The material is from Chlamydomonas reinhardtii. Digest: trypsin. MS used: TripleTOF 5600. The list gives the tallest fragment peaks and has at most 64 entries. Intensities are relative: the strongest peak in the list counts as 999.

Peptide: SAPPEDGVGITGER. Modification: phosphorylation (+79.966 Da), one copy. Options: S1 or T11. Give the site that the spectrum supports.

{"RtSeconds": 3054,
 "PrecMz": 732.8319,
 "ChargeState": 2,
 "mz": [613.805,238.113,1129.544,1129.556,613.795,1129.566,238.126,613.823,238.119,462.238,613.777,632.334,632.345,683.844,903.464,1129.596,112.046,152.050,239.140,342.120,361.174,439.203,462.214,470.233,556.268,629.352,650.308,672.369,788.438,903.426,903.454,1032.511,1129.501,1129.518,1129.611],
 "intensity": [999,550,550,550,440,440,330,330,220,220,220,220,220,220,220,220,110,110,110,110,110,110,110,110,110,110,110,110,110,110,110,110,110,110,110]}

There is a fit between y4 at 462.238, y12 2+ at 613.805 and y11 at 1129.544 and S1, and none between y4 at 462.238, y12 2+ at 613.805 and y11 at 1129.544 and T11. Position of the modification: S1. Written out: S(+79.97)APPEDGVGITGER.

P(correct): 0.99
Matched peaks: 613.805 = y12 2+ | 1129.544 = y11 | 238.119 = b3-H3PO4 | 462.238 = y4 | 632.334 = y6 | 683.844 = prec-H3PO4 2+ | 556.268 = y11-H2O 2+ | 788.438 = y8 | 903.454 = y9 | 1032.511 = y10